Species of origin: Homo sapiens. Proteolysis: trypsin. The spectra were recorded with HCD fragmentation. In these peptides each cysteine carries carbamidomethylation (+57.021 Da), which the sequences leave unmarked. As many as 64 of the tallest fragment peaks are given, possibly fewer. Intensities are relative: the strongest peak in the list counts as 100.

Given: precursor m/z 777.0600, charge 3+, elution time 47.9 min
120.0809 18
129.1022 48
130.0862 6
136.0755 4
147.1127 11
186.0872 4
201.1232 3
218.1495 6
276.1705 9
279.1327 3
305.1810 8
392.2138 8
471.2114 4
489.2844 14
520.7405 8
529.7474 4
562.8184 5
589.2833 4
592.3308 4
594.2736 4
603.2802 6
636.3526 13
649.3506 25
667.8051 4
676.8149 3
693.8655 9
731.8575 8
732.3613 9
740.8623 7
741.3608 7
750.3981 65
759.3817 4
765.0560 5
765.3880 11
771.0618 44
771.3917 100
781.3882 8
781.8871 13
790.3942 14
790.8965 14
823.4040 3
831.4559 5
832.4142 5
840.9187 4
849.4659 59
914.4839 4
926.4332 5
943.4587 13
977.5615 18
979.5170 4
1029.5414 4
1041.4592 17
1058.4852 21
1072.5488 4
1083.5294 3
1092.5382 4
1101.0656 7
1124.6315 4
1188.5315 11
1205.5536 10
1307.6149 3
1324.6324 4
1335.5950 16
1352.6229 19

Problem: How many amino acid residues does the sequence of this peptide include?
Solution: Number of residues: 22.

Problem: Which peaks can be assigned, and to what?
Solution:
mz,ion
147.11,y1 +K
218.15,y2 +A
305.18,y3 +S
392.21,y4 +S
592.33,y6 +SL
649.35,y7 +G
750.40,y8 +T
849.47,y9 +V
977.56,y10 +K
489.28,y10²⁺
1124.63,y11 +F
562.82,y11²⁺
636.35,y12²⁺ +F
693.87,y13²⁺ +D
914.48,y17²⁺
1072.55,y20²⁺ +STQ
1101.07,y21²⁺ +G
186.09,b2 +QG
943.46,b9
1058.49,b10 +D
529.75,b10²⁺
1205.55,b11 +F
603.28,b11²⁺
1352.62,b12 +F
676.81,b12²⁺
740.86,b13²⁺ +K
790.39,b14²⁺ +V
840.92,b15²⁺ +T
129.10,y1-H2O
130.09,y1-NH3
201.12,y2-NH3
831.46,y9-H2O
926.43,b9-NH3
1041.46,b10-NH3
520.74,b10-H2O²⁺
1188.53,b11-NH3
594.27,b11-H2O²⁺
1335.60,b12-NH3
667.81,b12-H2O²⁺
731.86,b13-H2O²⁺
781.39,b14-H2O²⁺
781.89,b14-NH3²⁺
832.41,b15-NH3²⁺
1083.53,b21-NH3²⁺
1324.63,a12
771.06,p-H2O³⁺
771.39,p-NH3³⁺
276.17,internal FK
120.08,Imm-F
732.36,b13-H2O²⁺ isotope
741.36,b13²⁺ isotope
790.90,b14²⁺ isotope

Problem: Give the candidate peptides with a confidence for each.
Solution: QGSTQGRLDDFFKVTGSLSSAK
Chance of being right: 0.90

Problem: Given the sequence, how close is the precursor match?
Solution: The theoretical value, m/z 777.0643, yields a relative error of -5.5 ppm.